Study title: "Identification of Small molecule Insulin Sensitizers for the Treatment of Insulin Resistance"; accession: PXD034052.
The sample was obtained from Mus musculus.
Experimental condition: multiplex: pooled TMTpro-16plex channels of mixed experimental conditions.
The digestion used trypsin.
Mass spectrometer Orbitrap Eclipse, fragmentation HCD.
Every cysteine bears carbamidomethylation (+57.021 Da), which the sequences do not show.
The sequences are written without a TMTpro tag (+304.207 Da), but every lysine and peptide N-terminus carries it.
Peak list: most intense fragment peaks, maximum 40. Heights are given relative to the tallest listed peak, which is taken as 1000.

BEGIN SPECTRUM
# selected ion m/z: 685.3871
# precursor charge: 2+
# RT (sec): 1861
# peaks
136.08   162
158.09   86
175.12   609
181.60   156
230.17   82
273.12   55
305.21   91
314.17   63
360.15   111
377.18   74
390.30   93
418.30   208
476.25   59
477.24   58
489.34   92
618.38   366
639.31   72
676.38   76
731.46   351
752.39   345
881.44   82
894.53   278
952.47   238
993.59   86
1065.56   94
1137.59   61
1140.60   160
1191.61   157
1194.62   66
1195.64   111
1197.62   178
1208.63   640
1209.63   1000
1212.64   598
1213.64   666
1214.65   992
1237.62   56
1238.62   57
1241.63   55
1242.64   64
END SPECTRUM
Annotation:
m/z 136.08: immonium Y
m/z 158.09: y1-NH3
m/z 175.12: y1
m/z 273.12: y2-NH3
m/z 305.21: tag ion
m/z 314.17: internal AEL
m/z 360.15: y3-NH3
m/z 377.18: y3
m/z 390.30: a1
m/z 418.30: b1
m/z 476.25: y4
m/z 477.24: internal AELY
m/z 489.34: b2
m/z 618.38: b3
m/z 639.31: y5
m/z 676.38: prec-H2O²⁺
m/z 731.46: b4
m/z 752.39: y6
m/z 881.44: y7
m/z 894.53: b5
m/z 952.47: y8
m/z 993.59: b6
First choice: LAELYVSDR
Est. probability: 99%
Runners-up: -
PTMs: only the fixed ones
Bond coverage: 7 of 8
Taxon: Mus musculus
Precursor neutral mass: 1368.760 Da
Residues whose order the peaks leave open: S7-D8